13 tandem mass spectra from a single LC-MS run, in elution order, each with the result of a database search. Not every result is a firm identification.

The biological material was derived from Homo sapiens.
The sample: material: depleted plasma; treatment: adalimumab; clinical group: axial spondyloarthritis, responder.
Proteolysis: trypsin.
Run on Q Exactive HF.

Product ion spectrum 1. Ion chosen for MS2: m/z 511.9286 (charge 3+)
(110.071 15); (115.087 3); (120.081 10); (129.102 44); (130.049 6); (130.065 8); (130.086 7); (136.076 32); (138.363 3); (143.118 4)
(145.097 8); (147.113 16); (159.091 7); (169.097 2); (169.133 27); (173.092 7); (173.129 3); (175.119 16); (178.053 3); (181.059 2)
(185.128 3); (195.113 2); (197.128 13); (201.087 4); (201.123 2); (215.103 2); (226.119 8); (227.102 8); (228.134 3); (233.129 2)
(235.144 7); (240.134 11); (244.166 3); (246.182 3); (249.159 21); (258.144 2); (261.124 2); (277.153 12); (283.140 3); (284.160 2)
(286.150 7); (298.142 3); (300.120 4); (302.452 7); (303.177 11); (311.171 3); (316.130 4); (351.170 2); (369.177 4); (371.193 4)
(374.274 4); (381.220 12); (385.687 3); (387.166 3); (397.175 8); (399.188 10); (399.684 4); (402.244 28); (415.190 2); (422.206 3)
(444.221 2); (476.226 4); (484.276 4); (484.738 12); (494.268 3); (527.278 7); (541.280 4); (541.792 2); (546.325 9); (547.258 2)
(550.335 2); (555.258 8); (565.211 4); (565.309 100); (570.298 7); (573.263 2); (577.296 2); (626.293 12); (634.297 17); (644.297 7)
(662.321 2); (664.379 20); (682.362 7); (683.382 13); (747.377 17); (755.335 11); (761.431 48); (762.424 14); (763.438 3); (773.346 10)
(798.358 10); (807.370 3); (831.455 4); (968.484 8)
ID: Q(deam)KWEAEPVYVQR
Chance of being right: 0.99
Competing matches: none found
Assignments: 136.076 [immonium Y], 159.091 [immonium W], 169.133 [PV-CO internal], 173.092 [EA-CO internal], 175.119 [y1], 197.128 [PV internal], 201.087 [EA internal], 227.102 [EP internal], 228.134 [VQ internal], 240.134 [b2-H2O], 258.144 [b2], 286.150 [y2-NH3], 303.177 [y2], 316.130 [WE internal], 381.220 [y6^2], 387.166 [WEA internal], 402.244 [y3], 444.221 [b3], 476.226 [b8-H2O^2], 555.258 [b4-H2O], 565.309 [y4], 573.263 [b4], 626.293 [b5-H2O], 644.297 [b5], 664.379 [y5], 755.335 [b6-H2O], 761.431 [y6], 773.346 [b6]

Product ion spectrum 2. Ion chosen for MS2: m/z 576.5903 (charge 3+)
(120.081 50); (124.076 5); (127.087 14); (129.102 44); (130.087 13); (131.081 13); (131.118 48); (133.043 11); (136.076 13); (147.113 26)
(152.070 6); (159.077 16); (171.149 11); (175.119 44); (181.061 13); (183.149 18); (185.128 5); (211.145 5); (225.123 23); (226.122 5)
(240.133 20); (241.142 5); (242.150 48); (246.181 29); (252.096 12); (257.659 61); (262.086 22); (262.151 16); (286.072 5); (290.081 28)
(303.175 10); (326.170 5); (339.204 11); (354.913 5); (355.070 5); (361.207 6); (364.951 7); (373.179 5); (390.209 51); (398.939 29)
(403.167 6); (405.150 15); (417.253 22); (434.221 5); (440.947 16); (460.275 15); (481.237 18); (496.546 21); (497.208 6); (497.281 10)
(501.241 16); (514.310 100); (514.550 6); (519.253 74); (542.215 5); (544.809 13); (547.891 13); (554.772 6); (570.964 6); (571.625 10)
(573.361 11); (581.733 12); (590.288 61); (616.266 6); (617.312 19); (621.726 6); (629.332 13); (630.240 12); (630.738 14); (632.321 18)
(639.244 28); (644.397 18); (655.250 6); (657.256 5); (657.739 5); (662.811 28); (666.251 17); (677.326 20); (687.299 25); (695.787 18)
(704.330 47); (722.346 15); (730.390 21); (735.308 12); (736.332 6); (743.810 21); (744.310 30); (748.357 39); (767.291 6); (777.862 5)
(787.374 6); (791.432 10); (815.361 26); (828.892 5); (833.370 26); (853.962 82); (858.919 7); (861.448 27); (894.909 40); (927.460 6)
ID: LQPLDFKENAEQSR and an iron(III) ion in place of three protons (+52.911 Da), position not fixed by the fragments
Chance of being right: 0.90
Competing matches: none found
Assignments: 120.081 [immonium F], 175.119 [y1], 225.123 [b2-NH3], 242.150 [b2], 262.151 [y2], 339.204 [b3], 373.179 [y3-NH3], 390.209 [y3], 481.237 [y8^2], 501.241 [y4-H2O], 519.253 [y4], 554.772 [y9^2], 590.288 [y5], 687.299 [y6-NH3], 704.330 [y6], 743.810 [y12^2], 744.310 [y12^2 13C], 767.291 [b6], 815.361 [y7-H2O], 833.370 [y7]

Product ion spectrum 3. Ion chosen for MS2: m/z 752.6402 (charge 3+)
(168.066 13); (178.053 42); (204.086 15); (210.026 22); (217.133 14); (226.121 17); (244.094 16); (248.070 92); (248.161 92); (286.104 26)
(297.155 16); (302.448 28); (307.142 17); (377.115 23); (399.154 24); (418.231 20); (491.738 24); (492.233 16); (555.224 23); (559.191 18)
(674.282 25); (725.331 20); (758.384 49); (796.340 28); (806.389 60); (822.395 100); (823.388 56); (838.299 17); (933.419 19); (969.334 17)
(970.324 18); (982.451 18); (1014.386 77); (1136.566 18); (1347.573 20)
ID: SC(cam)ESNSPFPVHPGTAEC(cam)C(triox)TK
Chance of being right: 0.40
Competing matches: none found
Assignments: 248.070 [b2], 248.161 [y2], 377.115 [b3], 399.154 [y3], 559.191 [y4], 674.282 [y12^2], 796.340 [y14^2], 1014.386 [y9], 1347.573 [y12]

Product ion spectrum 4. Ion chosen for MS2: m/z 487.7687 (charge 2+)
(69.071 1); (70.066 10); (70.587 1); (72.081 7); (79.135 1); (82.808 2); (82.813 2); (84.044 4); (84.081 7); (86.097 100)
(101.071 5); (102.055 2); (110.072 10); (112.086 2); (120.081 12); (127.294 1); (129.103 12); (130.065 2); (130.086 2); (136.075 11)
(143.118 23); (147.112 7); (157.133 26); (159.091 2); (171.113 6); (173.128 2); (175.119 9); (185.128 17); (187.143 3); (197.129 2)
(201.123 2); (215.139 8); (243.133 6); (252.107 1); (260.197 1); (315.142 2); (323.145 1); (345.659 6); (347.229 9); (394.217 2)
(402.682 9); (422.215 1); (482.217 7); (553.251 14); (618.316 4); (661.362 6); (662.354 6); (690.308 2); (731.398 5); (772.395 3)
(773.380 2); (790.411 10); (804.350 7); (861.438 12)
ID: IAQWQ(deam)SLK
Chance of being right: 0.65
Competing matches: IAQ(deam)WQSLK (confidence 0.30)
The site of the modification is ambiguous.
Assignments under the best match: 84.044 [immonium Q-NH3], 84.081 [immonium K-NH3], 86.097 [immonium L/I], 101.071 [immonium Q], 129.103 [y1-H2O], 130.086 [y1-NH3], 147.112 [y1], 157.133 [a2], 159.091 [immonium W], 173.128 [SL-CO internal], 185.128 [b2], 201.123 [SL internal], 260.197 [y2], 347.229 [y3], 422.215 [y7-H2O^2], 662.354 [y5], 772.395 [y6-H2O], 773.380 [y6-NH3], 790.411 [y6], 861.438 [y7]

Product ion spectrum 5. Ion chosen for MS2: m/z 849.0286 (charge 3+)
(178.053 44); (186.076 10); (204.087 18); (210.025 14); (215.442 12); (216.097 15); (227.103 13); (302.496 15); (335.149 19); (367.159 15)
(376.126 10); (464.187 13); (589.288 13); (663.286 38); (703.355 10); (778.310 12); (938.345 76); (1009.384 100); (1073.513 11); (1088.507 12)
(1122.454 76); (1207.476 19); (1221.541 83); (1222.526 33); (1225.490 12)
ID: SQC(cam)TYSNPEGTVVLAC(cam)DQAQ(deam)C(cam)R
Chance of being right: 0.90
Competing matches: SQC(cam)TYSNPEGTVVLAC(cam)DQ(deam)AQC(cam)R (confidence 0.05)
The site of the modification is ambiguous.
Assignments under the best match: 216.097 [b2], 227.103 [PE internal], 335.149 [y2], 376.126 [b3], 464.187 [y3], 663.286 [y5], 778.310 [y6], 938.345 [y7], 1009.384 [y8], 1122.454 [y9], 1207.476 [b11-H2O], 1221.541 [y10], 1225.490 [b11]

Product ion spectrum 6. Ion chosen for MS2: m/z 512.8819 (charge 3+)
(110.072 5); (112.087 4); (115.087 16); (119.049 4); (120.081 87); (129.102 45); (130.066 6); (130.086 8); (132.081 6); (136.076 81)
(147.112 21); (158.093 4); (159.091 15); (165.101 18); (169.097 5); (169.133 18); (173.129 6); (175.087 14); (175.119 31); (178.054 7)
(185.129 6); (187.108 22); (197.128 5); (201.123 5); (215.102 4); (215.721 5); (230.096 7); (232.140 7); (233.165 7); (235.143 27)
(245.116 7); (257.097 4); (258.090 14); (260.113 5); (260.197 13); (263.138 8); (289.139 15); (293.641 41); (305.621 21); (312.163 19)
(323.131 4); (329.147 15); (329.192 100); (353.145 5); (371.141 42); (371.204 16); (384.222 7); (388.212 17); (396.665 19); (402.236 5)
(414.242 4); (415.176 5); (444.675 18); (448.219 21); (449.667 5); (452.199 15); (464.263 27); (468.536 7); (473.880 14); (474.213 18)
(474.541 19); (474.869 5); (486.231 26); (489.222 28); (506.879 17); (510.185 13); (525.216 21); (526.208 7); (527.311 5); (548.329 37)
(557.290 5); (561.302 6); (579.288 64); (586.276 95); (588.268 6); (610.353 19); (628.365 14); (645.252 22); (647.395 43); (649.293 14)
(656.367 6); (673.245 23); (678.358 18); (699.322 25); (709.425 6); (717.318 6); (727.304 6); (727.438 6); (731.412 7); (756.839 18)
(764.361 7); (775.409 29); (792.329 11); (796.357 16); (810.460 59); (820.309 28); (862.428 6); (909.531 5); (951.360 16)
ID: no confident match

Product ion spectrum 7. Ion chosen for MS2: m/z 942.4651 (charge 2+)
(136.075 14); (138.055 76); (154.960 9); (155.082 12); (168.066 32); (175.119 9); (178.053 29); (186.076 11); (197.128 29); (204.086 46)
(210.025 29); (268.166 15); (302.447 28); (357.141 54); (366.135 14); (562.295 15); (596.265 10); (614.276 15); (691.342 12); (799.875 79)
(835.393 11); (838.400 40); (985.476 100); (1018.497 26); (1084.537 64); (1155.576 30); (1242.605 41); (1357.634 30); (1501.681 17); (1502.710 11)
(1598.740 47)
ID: LTAPGSDSAVFFEQGTTR
Chance of being right: 0.99
Competing matches: none found
Assignments: 155.082 [PG internal], 175.119 [y1], 197.128 [b2-H2O], 268.166 [b3-H2O], 357.141 [PGSD internal], 562.295 [y5], 691.342 [y6], 799.875 [y15^2], 835.393 [y16^2], 838.400 [y7], 985.476 [y8], 1084.537 [y9], 1155.576 [y10], 1242.605 [y11], 1357.634 [y12], 1501.681 [y14], 1598.740 [y15]

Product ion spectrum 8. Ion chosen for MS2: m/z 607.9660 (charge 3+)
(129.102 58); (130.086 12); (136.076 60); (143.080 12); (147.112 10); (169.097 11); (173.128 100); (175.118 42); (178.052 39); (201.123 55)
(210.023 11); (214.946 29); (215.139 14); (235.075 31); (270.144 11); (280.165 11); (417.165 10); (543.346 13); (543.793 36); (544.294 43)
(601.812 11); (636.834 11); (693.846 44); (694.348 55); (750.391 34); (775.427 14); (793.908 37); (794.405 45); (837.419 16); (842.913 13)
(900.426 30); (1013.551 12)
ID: M(ox)SSINADFAFNLYRR with an M+1 precursor
Chance of being right: 0.99
Competing matches: none found
Assignments: 136.076 [immonium Y], 175.118 [y1], 235.075 [b2], 543.793 [y8^2], 544.294 [y8^2 13C], 636.834 [y10^2], 693.846 [y11^2], 694.348 [y11^2 13C], 750.391 [y12^2], 793.908 [y13^2], 794.405 [y13^2 13C], 837.419 [y14^2]

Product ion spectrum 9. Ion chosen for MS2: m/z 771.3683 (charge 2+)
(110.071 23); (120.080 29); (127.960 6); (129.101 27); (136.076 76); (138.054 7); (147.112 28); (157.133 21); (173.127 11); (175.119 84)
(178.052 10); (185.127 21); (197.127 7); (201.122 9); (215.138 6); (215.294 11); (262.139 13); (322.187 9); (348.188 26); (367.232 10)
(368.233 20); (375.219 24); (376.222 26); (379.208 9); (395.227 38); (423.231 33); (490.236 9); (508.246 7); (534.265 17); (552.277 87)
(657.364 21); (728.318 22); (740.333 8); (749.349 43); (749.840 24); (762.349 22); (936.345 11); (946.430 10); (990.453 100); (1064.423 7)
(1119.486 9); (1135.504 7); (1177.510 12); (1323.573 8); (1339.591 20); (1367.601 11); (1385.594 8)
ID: ALYLQYTDETFR with a sodium ion in place of a proton (+21.982 Da); the site is not settled
Chance of being right: 0.90
Competing matches: none found
Assignments: 120.080 [immonium F], 136.076 [immonium Y], 157.133 [a2], 175.119 [y1], 185.127 [b2], 322.187 [y2], 348.188 [b3], 423.231 [y3], 534.265 [y4-H2O], 552.277 [y4], 762.349 [p-H2O^2], 990.453 [b8], 1064.423 [y8-NH3], 1119.486 [b9], 1177.510 [y9-NH3], 1339.591 [y10-H2O], 1367.601 [b11]

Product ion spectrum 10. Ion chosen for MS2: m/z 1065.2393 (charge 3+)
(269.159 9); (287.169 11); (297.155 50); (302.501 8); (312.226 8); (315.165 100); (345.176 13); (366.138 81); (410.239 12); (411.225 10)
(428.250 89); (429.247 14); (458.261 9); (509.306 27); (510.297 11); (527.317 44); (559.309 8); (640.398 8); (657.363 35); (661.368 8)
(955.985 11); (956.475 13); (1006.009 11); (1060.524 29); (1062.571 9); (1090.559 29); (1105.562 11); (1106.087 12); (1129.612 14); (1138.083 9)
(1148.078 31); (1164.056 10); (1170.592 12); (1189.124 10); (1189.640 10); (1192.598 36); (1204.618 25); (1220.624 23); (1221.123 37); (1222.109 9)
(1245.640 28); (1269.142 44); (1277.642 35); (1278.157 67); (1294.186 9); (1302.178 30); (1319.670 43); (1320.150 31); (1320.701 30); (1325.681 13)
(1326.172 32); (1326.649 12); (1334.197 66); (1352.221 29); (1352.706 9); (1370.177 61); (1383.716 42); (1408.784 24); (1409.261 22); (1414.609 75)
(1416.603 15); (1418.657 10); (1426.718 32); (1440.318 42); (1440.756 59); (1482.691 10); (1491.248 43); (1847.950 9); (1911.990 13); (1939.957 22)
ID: NTVLVLNTQSLVFVQ(deam)TDKPM(ox)YKPGQTVR
Chance of being right: 0.75
Competing matches: none found
Assignments: 287.169 [a3], 297.155 [b3-H2O], 312.226 [VLV internal], 315.165 [b3], 345.176 [TDK internal], 410.239 [b4-H2O], 411.225 [b4-NH3], 428.250 [b4], 509.306 [b5-H2O], 510.297 [b5-NH3], 527.317 [b5], 640.398 [b6], 657.363 [y6], 956.475 [y16^2], 1006.009 [y17^2], 1062.571 [y18^2], 1106.087 [y19^2], 1192.598 [y10], 1220.624 [y21^2], 1221.123 [y21^2 13C], 1245.640 [y22-CH4SO^2], 1269.142 [y22-NH3^2], 1277.642 [y22^2], 1320.701 [y11], 1325.681 [y23-NH3^2], 1326.172 [y23-NH3^2 13C], 1334.197 [y23^2], 1383.716 [y24^2], 1847.950 [y16-CH4SO], 1911.990 [y16]

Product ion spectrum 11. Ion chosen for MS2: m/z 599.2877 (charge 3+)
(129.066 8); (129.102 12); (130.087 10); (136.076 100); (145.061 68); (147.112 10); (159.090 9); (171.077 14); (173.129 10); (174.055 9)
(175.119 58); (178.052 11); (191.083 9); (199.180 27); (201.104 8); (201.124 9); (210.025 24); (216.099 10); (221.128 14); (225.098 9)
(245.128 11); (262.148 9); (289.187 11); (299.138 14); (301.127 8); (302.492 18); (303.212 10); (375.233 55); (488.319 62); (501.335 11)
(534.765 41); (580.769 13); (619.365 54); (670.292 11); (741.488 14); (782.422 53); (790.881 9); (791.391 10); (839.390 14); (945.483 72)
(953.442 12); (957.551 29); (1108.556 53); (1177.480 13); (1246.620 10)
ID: SGATFSHYYYMILSR
Chance of being right: 0.99
Competing matches: none found
Assignments: 129.066 [GA internal], 136.076 [immonium Y], 145.061 [b2], 173.129 [LS-CO internal], 175.119 [y1], 201.124 [LS internal], 216.099 [b3], 225.098 [SH internal], 245.128 [y2-NH3], 262.148 [y2], 299.138 [b4-H2O], 301.127 [HY internal], 375.233 [y3], 488.319 [y4], 619.365 [y5], 670.292 [b7-H2O], 782.422 [y6], 790.881 [y12^2], 945.483 [y7], 1108.556 [y8], 1177.480 [b10]

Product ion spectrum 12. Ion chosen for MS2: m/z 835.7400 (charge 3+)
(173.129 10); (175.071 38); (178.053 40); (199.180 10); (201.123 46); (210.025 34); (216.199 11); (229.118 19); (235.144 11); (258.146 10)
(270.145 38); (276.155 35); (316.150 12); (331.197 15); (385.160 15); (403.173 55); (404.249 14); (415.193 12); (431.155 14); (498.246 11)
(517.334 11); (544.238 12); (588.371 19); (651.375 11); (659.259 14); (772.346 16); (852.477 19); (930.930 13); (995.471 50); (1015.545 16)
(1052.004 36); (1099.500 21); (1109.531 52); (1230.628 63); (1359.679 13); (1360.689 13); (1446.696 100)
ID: SSIDIEN(-nh3)GFISESQYTYALKEK
Chance of being right: 0.70
Competing matches: none found
Assignments: 173.129 [SI-CO internal], 175.071 [b2], 201.123 [SI internal], 229.118 [ID internal], 258.146 [y2-H2O], 270.145 [b3-H2O], 276.155 [y2], 316.150 [SID internal], 404.249 [y3], 415.193 [N(-nh3)GFI internal], 431.155 [EN(-nh3)GF internal], 517.334 [y4], 588.371 [y5], 852.477 [y7], 995.471 [y17^2], 1015.545 [y8], 1052.004 [y18^2], 1109.531 [y19^2], 1230.628 [y10], 1359.679 [y11], 1360.689 [y11 13C], 1446.696 [y12]

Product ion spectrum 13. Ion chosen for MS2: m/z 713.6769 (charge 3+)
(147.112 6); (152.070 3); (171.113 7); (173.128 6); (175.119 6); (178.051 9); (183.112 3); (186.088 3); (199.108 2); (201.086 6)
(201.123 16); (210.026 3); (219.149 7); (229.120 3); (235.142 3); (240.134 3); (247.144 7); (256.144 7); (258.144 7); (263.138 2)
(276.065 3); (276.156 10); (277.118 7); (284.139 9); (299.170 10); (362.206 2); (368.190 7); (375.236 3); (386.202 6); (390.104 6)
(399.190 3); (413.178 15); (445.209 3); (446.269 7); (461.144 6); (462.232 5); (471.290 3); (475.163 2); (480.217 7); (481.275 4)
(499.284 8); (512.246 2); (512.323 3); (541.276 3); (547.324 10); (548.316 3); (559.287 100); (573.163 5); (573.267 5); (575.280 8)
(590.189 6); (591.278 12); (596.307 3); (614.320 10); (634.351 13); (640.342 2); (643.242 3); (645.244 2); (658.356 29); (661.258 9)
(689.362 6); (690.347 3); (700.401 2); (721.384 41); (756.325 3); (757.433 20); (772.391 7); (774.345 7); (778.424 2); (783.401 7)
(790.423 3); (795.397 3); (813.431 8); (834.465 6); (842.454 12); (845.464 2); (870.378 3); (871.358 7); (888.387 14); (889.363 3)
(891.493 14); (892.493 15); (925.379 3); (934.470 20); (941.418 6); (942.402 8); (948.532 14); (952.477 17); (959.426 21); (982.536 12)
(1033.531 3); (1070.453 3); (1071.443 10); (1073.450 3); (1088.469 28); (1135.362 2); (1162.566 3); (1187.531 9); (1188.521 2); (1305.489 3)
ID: none found